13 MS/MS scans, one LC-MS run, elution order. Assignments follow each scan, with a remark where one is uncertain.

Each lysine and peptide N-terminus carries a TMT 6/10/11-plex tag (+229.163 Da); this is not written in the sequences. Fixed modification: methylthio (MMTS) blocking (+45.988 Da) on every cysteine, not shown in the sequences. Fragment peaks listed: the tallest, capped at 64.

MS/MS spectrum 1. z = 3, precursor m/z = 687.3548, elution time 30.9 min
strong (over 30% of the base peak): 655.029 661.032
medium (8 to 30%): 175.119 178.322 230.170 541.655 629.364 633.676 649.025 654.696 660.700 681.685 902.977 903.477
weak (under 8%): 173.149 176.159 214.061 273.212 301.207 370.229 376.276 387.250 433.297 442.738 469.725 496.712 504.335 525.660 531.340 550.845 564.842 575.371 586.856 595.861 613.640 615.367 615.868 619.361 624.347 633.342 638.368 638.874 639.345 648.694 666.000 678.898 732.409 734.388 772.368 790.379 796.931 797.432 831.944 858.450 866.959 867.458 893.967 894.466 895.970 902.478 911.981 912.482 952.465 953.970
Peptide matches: {"AS[Phospho]EASDEKEAAGK": 0.90, "ASEAS[Phospho]DEKEAAGK": 0.05}
PTMs: phosphorylation on S2
Molecular formula: C75[13C]12H146N18[15N]3O33P
Cleavages seen: 9 of 12
Protein match: Very-long-chain (3R)-3-hydroxyacyl-CoA dehydratase 1 (Hacd1, Q9QY80)
Order not fixed by the main ion series: A4-D6, K8-E9
Peak labels (top candidate):
230.17  cleaved tag
273.21  a1+
301.21  b1+
370.23  b2-H3PO4+
376.28  y1+
433.30  y2+
504.34  y3+
531.34  y6++
575.37  y4+
586.86  y7-H2O++
595.86  y7++
654.70  prec-H3PO4+++
681.69  prec-NH3+++
732.41  y10++
772.37  b6-H3PO4+
796.93  y11++

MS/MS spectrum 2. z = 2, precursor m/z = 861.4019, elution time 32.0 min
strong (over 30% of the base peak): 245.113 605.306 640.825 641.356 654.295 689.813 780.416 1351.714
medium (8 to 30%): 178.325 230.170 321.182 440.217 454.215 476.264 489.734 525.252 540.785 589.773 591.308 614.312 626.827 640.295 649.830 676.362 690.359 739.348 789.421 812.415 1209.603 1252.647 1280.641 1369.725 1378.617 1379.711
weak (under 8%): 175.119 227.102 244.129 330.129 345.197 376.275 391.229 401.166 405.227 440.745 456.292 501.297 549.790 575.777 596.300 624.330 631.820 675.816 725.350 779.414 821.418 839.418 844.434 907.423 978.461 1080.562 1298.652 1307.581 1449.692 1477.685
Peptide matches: {"DRAS[Phospho]PAAAEEAVPE": 0.99}
PTMs: phosphorylation on S4
Molecular formula: C66[13C]4H114N18[15N]O29P
Cleavages seen: 9 of 13
Protein match: Synaptopodin (Synpo, Q8CC35)
Order not fixed by the main ion series: A3-A6, P13-E14
Peak labels:
227.10  y2-H2O+
230.17  cleaved tag
245.11  y2+
330.13  AEE internal
345.20  b1+
401.17  AAEE internal
440.22  PAAAE internal
440.75  b7-H3PO4++
476.26  b8-H3PO4++
489.73  b7++
501.30  b2+
525.25  b8++
540.79  b9-H3PO4++
589.77  b9++
605.31  b10-H3PO4++
640.83  b11-H3PO4++
641.36  b4-H3PO4+
654.30  b10++
689.81  b11++
690.36  b12-H3PO4++
812.42  prec-H3PO4++
907.42  b6+
978.46  b7+
1080.56  b9-H3PO4+
1209.60  b10-H3PO4+
1280.64  b11-H3PO4+
1307.58  b10+
1378.62  b11+
1379.71  b12-H3PO4+
1449.69  a12+
1477.69  b12+

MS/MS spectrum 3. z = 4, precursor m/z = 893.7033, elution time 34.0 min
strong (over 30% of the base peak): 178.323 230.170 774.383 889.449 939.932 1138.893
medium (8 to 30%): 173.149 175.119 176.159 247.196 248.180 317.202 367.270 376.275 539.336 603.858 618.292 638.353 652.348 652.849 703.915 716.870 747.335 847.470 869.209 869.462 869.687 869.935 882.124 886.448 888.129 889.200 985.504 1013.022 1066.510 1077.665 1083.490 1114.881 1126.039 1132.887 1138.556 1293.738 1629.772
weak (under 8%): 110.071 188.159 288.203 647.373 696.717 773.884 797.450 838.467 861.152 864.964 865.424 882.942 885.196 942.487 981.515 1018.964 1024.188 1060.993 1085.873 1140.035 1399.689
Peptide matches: {"SGEN[Deamidated]EAQKEDSEDTGELSESQEKK": 0.95}
PTMs: deamidation on N4
Molecular formula: C136[13C]16H247N33[15N]4O60
Cleavages seen: 14 of 23
Protein match: SH3 domain-binding glutamic acid-rich protein (Sh3bgr, Q9WUZ7)
Order not fixed by the main ion series: G2-N4, A6-K8, S11-D13, T14-G15, S20-E22
Peak labels:
230.17  cleaved tag
317.20  b1+
367.27  y2++
376.28  y1+
539.34  y5++
603.86  y6++
618.29  b4+
647.37  y7++
652.35  b8++
652.85  b8++ iso1
703.92  y8++
716.87  b9++
747.34  b5+
774.38  b10++
838.47  y11-H2O++
847.47  y11++
889.20  prec-H2O++++
889.45  prec-NH3++++
939.93  b13++
942.49  y19+++
985.50  y20+++
1013.02  y14++
1018.96  b15++
1077.67  y5+
1083.49  b16++
1085.87  y23+++
1140.04  b17++
1293.74  y7+

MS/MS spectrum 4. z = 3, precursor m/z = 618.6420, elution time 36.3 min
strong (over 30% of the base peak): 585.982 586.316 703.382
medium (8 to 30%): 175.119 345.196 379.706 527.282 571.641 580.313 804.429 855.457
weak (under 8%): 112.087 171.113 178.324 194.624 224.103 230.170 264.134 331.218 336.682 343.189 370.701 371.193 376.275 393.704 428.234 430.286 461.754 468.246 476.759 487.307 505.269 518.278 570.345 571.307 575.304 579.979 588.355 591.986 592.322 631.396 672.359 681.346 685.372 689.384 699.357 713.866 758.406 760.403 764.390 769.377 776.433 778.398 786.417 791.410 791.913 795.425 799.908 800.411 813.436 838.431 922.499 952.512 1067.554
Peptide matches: {"TVGTNTPPS[Phospho]PGFGRR at M+1": 0.80}
Peak labels:
112.09  Imm-R-NH3
175.12  y1+
194.62  y3++
230.17  cleaved tag
331.22  b1+
336.68  y6-NH3++
345.20  y6++
379.71  y7-H3PO4++
428.23  y8-H3PO4++
430.29  b2+
476.76  y9-H3PO4++
487.31  b3+
518.28  y4-NH3+
527.28  y10-H3PO4++
570.35  b4-H2O+
575.30  y5-NH3+
588.36  b4+
672.36  y6-NH3+
685.37  b5-NH3+
689.38  y6+
758.41  y7-H3PO4+
786.42  b6-NH3+
855.46  y8-H3PO4+
952.51  y9-H3PO4+

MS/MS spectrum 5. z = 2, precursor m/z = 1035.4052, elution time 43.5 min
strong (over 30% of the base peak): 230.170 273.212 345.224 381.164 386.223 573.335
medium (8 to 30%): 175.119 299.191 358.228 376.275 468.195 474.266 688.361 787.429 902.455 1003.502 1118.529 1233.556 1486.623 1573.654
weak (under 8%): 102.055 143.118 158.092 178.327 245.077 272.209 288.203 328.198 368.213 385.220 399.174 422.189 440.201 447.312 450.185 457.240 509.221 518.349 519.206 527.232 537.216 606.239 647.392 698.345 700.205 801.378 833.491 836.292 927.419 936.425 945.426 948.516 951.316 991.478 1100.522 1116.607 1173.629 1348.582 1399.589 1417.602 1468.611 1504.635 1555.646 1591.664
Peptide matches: {"CSSS[Phospho]DDDTDVDVEGLR at M+2": 0.70, "CSS[Phospho]SDDDTDVDVEGLR at M+2": 0.20, "CS[Phospho]SSDDDTDVDVEGLR at M+2": 0.05}
Protein match: Pre-B-cell leukemia transcription factor-interacting protein 1 (Pbxip1, Q3TVI8)
Peak labels (top candidate):
102.06  Imm-E
158.09  y1-NH3+
175.12  y1+
230.17  cleaved tag
288.20  y2+
328.20  y3-NH3+
345.22  y3+
457.24  y4-NH3+
474.27  y4+
573.34  y5+
688.36  y6+
787.43  y7+
902.46  y8+
1003.50  y9+
1100.52  y10-H2O+
1118.53  y10+
1233.56  y11+
1348.58  y12+
1417.60  y13-H3PO4+
1504.64  y14-H3PO4+
1591.66  y15-H3PO4+

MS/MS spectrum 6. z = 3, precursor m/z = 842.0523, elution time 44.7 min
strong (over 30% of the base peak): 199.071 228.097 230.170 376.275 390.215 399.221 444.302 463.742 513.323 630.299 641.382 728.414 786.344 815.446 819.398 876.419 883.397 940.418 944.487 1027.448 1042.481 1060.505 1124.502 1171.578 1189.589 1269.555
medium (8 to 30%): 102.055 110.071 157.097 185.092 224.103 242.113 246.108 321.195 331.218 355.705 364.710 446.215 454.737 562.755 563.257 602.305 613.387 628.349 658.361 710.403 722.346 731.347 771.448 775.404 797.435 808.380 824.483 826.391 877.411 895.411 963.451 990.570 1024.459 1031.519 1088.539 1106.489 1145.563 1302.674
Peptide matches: {"TLS[Phospho]QSSESGTLPSGPPGHTM[Oxidation]EV": 0.65, "TLS[Phospho]QSSESGTLPSGPP[Oxidation]GHTMEV": 0.25, "TLS[Phospho]QSSESGTLPSGPPGH[Oxidation]TMEV": 0.05}
Protein match: Protein NDRG2 (Ndrg2, Q9QYG0)
Peak labels (top candidate):
102.06  Imm-E
110.07  Imm-H
157.10  PS-CO internal
185.09  PS internal
224.10  PSG-H2O internal
228.10  SGT-H2O internal
230.17  cleaved tag
242.11  PSG internal
246.11  SGT internal
331.22  b1+
399.22  TLPS internal
444.30  b2+
513.32  b3-H3PO4+
562.76  y11++
563.26  y11++ iso1
641.38  b4-H3PO4+
722.35  y7-CH4SO+
728.41  b5-H3PO4+
786.34  y7+
808.38  b5-H2O+
815.45  b6-H3PO4+
819.40  y8-CH4SO+
826.39  b5+
876.42  y9-CH4SO+
883.40  y8+
895.41  b6-H2O+
940.42  y9+
944.49  b7-H3PO4+
963.45  y10-CH4SO+
1024.46  b7-H2O+
1027.45  y10+
1031.52  b8-H3PO4+
1060.51  y11-CH4SO+
1088.54  b9-H3PO4+
1106.49  y11-H2O+
1124.50  y11+
1189.59  b10-H3PO4+
1269.56  b10-H2O+
1302.67  b11-H3PO4+

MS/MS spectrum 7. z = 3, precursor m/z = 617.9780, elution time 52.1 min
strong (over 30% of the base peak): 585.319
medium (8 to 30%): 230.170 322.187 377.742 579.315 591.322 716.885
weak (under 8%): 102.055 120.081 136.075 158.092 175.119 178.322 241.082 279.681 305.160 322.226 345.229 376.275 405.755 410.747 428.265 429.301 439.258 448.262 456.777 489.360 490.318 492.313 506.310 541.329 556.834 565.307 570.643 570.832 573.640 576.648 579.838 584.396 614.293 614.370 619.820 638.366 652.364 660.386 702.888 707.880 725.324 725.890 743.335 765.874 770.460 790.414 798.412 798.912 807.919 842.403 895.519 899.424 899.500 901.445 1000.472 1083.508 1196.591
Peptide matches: {"ATRLTT[Phospho]GVEYQ[Deamidated]FR": 0.90}
PTMs: phosphorylation on T6 and deamidation on Q11
Molecular formula: C76[13C]4H128N20[15N]O27P
Cleavages seen: 7 of 12
Protein match: Titin (Ttn, A2ASS6)
Order not fixed by the main ion series: A1-R3, L4-T6, Y10-Q11
Peak labels:
102.06  Imm-E
120.08  Imm-F
136.08  Imm-Y
158.09  y1-NH3+
175.12  y1+
230.17  cleaved tag
279.68  b3++
305.16  y2-NH3+
322.19  y2+
377.74  b5-H2O++
428.27  b6-H3PO4++
456.78  b7-H3PO4++
506.31  b8-H3PO4++
541.33  b3-NH3+
570.83  b9-H3PO4++
585.32  prec-H3PO4+++
614.29  y4+
619.82  b9++
652.36  b10-H3PO4++
716.89  b11-H3PO4++
725.32  y5-H2O+
743.34  y5+
765.87  b11++
790.41  b12-H3PO4++
842.40  y6+
899.42  y7+
1083.51  y9-H3PO4+
1196.59  y10-H3PO4+

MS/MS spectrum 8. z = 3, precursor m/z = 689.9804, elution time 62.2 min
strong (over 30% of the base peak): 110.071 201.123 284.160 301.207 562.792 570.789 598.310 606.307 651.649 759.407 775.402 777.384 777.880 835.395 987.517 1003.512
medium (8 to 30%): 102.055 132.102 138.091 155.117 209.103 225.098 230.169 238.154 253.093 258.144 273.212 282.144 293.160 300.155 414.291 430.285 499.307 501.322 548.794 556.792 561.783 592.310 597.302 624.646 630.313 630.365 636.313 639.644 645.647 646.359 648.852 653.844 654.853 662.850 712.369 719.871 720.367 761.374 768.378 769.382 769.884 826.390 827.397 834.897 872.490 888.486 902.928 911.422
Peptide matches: {"AISEELDHALNDMTS[Phospho]I": 0.85, "AISEELDHALNDMT[Phospho]SI": 0.10}
PTMs: phosphorylation on S15
Molecular formula: C81[13C]4H140N20[15N]O34PS
Cleavages seen: 12 of 15
Protein match: Tropomyosin alpha-1 chain (Tpm1, P58771)
Order not fixed by the main ion series: N11-D12, M13-S15
Peak labels (top candidate):
102.06  Imm-E
110.07  Imm-H
132.10  y1+
201.12  y2-H3PO4+
230.17  cleaved tag
273.21  a1+
301.21  b1+
414.29  b2+
501.32  b3+
562.79  b8++
598.31  b9++
630.37  b4+
654.85  b10++
759.41  b5+
769.38  b12++
769.88  b12++ iso1
826.39  b13-NH3++
835.40  y15-H3PO4++
872.49  b6+
987.52  b7+

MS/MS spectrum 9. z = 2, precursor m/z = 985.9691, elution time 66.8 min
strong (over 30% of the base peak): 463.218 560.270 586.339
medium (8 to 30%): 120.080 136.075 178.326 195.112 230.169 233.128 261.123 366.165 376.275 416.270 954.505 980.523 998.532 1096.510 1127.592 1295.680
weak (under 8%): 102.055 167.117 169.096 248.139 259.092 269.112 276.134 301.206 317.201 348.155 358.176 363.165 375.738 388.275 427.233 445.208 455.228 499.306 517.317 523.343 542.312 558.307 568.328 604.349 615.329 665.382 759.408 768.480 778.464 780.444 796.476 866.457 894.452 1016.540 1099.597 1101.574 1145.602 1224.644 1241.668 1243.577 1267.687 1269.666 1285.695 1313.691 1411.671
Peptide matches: {"SVTS[Phospho]PISDFPAPPPYS": 0.85, "SVTSPIS[Phospho]DFPAPPPYS": 0.10}
PTMs: phosphorylation on S4
Molecular formula: C85[13C]4H133N17[15N]O30P
Cleavages seen: 10 of 15
Protein match: Synaptopodin-2 (Synpo2, Q91YE8)
Order not fixed by the main ion series: S4-I6, S7-D8, P10-A11, Y15-S16
Peak labels (top candidate):
120.08  Imm-F
136.08  Imm-Y
167.12  PP-CO internal
169.10  PA internal
195.11  PP internal
230.17  cleaved tag
233.13  PY-CO internal
261.12  PY internal
269.11  y2+
317.20  b1+
348.16  y3-H2O+
358.18  PPY internal
366.17  y3+
388.28  a2+
416.27  b2+
445.21  y4-H2O+
455.23  PPPY internal
463.22  y4+
499.31  b3-H2O+
517.32  b3+
560.27  y5+
586.34  b4-H3PO4+
796.48  b6-H3PO4+
866.46  a6+
894.45  b6+
998.53  b8-H3PO4+
1096.51  b8+
1145.60  b9-H3PO4+
1243.58  b9+
1313.69  b11-H3PO4+
1411.67  b11+

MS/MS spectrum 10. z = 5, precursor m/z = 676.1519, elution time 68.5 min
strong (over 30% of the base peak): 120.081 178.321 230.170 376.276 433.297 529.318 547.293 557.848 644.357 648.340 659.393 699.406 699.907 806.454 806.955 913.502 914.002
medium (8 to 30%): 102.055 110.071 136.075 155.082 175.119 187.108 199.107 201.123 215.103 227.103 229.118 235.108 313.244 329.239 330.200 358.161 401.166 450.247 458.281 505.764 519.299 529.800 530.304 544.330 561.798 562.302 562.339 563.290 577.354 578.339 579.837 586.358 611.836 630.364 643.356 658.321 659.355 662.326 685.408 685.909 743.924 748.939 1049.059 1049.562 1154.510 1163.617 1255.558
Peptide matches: {"VEGELKGPEVDVDVGDIDIECPEGK at M+2": 0.99}
PTMs: only the fixed ones
Molecular formula: C137[13C]12H243N30[15N]3O50S2
Cleavages seen: 13 of 24
Protein match: AHNAK nucleoprotein (Ahnak, E9Q616)
Order not fixed by the main ion series: G3-K6, P8-E9, V12-D13, V14-D16, I17-C21
Peak labels:
102.06  Imm-E
230.17  cleaved tag
329.24  b1+
330.20  y4++
358.16  DIE internal
376.28  y1+
401.17  GDID internal
433.30  y2+
458.28  b2+
544.33  y3-H2O+
557.85  b6++
562.34  y3+
577.35  b7-H2O++
586.36  b7++
659.39  y4+
699.41  b9++
699.91  b9++ iso1
748.94  b10++
806.45  b11++
806.96  b11++ iso1
913.50  b13++
914.00  b13++ iso1
1049.06  b16++
1049.56  b16++ iso1

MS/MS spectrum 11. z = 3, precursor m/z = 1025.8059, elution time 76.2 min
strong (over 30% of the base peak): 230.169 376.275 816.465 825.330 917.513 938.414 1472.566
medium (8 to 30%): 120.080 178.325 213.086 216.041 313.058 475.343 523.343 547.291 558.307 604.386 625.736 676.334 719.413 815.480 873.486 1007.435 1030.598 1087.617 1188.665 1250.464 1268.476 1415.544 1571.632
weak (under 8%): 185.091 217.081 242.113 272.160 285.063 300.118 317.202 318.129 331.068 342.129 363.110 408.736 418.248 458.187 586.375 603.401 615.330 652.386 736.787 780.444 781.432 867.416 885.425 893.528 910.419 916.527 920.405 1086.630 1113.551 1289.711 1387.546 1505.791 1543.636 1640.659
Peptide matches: {"STEECLSY[Phospho]FGVSETTGLTPDQVK": 0.98}
PTMs: phosphorylation on Y8
Molecular formula: C124[13C]8H210N27[15N]2O48PS2
Cleavages seen: 16 of 22
Protein match: Sarcoplasmic/endoplasmic reticulum calcium ATPase 1 (Atp2a1, Q8R429)
Order not fixed by the main ion series: S7-Y8, S12-T15, G16-L17, P19-D20
Peak labels:
120.08  Imm-F
185.09  PD-CO internal
213.09  PD internal
216.04  Imm-Y(ph)
217.08  SE internal
230.17  cleaved tag
272.16  TGL internal
300.12  SET-H2O internal
313.06  SY[Phospho]-H2O internal
317.20  b1+
318.13  SET internal
331.07  SY[Phospho] internal
376.28  y1+
418.25  b2+
475.34  y2+
547.29  b3+
586.38  y3-NH3+
603.40  y3+
676.33  b4+
815.48  y5+
825.33  b5+
910.42  a6+
916.53  y6+
920.41  b6-H2O+
938.41  b6+
1007.44  b7-H2O+
1086.63  y8+
1250.46  b8-H2O+
1268.48  b8+
1387.55  a9+
1415.54  b9+
1472.57  b10+
1543.64  a11+
1571.63  b11+
1640.66  b12-H2O+

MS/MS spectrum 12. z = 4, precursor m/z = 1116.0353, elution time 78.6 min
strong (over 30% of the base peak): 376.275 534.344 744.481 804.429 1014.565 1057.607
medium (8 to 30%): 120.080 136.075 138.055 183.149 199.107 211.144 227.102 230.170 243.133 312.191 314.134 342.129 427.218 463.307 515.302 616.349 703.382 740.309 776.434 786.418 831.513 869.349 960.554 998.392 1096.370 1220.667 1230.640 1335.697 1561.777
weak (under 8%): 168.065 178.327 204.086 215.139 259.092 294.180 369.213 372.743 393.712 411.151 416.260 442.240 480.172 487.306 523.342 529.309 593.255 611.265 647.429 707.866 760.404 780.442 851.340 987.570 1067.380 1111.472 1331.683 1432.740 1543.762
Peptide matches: {"GVETSTPITDTTEPEDS[Phospho]SLEEEIIELDYPESPLASK at M+1": 0.50, "GVETSTPITDTTEPEDSS[Phospho]LEEEIIELDYPESPLASK at M+1": 0.45}
Protein match: Cardiomyopathy-associated protein 5 (Cmya5, E9QLJ0)
Peak labels (top candidate):
136.08  Imm-Y
183.15  PI-CO internal
199.11  TP internal
211.14  PI internal
215.14  IT internal
227.10  EP internal
230.17  cleaved tag
243.13  LE internal
259.09  EE internal
294.18  TPI-H2O internal
312.19  TPI internal
314.13  PES internal
342.13  PED internal
369.21  SPLA internal
372.74  y5++
376.28  y1+
416.26  y6++
427.22  PITD internal
463.31  y2+
487.31  a3+
515.30  b3+
529.31  y8++
534.34  y3+
616.35  b4+
647.43  y4+
703.38  b5+
744.48  y5+
776.43  a6+
786.42  b6-H2O+
804.43  b6+
831.51  y6+
960.55  y7+
1014.57  b8+
1057.61  y8+
1220.67  y9+
1230.64  b10+
1331.68  b11+
1335.70  y10+
1432.74  b12+
1543.76  b13-H2O+
1561.78  b13+

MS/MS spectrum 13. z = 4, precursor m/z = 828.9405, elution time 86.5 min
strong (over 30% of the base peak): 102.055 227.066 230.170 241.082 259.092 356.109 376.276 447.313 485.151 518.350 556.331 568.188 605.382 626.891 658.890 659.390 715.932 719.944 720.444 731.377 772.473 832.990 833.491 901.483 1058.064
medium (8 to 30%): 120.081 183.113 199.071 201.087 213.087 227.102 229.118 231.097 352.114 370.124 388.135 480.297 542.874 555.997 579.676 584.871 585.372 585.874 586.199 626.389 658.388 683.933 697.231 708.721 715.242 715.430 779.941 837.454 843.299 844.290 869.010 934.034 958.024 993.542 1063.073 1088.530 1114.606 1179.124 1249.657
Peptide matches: {"SLEGDLEDLKDQIAQ[Deamidated]LEAS[Phospho]LSAAK": 0.90}
PTMs: deamidation on Q15 and phosphorylation on S19
Molecular formula: C132[13C]12H242N30[15N]3O52P
Cleavages seen: 14 of 23
Protein match: Lamin-B1 (Lmnb1, P14733)
Order not fixed by the main ion series: S1-D5, L6-D8, L9-K10, A18-L20
Peak labels:
102.06  Imm-E
230.17  cleaved tag
376.28  y1+
447.31  y2+
518.35  y3+
605.38  y4+
731.38  b5+
779.94  b10++
837.45  b11++
901.48  b12++
958.02  b13++
993.54  b14++
1058.06  b15++
1088.53  b8+
1114.61  b16++
1179.12  b17++

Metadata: Sample source (organism): Mus musculus. Conditions of this sample: strain: C57BL/6J; material: quadriceps muscle; extract: TiO2 phosphopeptide enrichment (acetyl-lysine flow-through); sex: female; mixed groups: young, aged, aged + Corylin, pooled reference. Proteins were subjected to digestion with trypsin. Mass spectrometer used: Orbitrap Fusion Lumos.